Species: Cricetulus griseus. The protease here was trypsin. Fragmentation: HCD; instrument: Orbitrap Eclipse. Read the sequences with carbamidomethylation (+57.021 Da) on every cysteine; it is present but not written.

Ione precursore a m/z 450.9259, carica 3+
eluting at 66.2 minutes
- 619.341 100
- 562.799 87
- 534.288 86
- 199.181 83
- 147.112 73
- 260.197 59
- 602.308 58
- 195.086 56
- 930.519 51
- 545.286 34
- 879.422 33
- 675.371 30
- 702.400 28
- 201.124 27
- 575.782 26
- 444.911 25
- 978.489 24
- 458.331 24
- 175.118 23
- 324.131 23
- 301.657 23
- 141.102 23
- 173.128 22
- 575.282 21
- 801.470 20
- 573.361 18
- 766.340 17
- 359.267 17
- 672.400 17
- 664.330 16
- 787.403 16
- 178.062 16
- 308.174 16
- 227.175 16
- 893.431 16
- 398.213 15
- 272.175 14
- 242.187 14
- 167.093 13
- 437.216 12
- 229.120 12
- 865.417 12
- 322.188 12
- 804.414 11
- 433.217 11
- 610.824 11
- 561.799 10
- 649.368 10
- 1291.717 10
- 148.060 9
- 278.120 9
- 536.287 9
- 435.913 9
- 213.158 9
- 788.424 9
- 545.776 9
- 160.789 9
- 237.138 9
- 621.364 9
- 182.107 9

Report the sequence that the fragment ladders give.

Neutral precursor mass: 1349.756 Da, from m/z 450.9259 at charge 3+.

y series, C-terminal end first, starting from the mass of water plus a proton (19.018):
y1 147.112: +128.094 = K
y2 260.197: +113.085 = L/I
y3 359.267: +99.070 = V
y4 458.331: +99.064 = V
y5 573.361: +115.030 = D
y6 702.400: +129.039 = E
y7 801.470: +99.070 = V
y8 930.519: +129.049 = E
Step from the last y ion to MH+: 420.24 = residues not identified by this step

b ladder as read from the N-terminus, with a proton (1.007) as the base:
b2 227.175: +226.168 = perhaps L/I + L/I
b 649.368: +422.193 = residues not identified by this step
b 893.431: +244.063 = possibly D + E (order not shown)

Across the two ladders, b 227.175 to the complement of y 930.519: 194.08 = possibly G + H (order not shown)

Putting the steps together: [226.168][194.08]EVEDVVLK. This is not a full sequence. L is written for L/I.

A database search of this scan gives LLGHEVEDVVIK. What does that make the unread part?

LL accounts for the 226.168 gap (calc. 226.168).
GH accounts for the 194.08 gap (calc. 194.080).
Its calculated mass is 1349.755 Da, and the precursor gives 1349.756.

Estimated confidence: firm, 99%
Peak annotations: {"y1": 147.112, "internal-GH-CO": 167.093, "internal-GH": 195.086, "a2": 199.181, "internal-EV-CO": 201.124, "internal-VI": 213.158, "b2": 227.175, "internal-EV": 229.120, "y2-H2O": 242.187, "y2": 260.197, "internal-GHE": 324.131, "y3": 359.267, "internal-LGHE": 437.216, "y4": 458.331, "y9^2": 534.288, "y10^2": 562.799, "y5": 573.361, "y11-NH3^2": 610.824, "y11^2": 619.341, "b6": 649.368, "y6": 702.400, "y7": 801.470, "b8": 893.431, "y8": 930.519}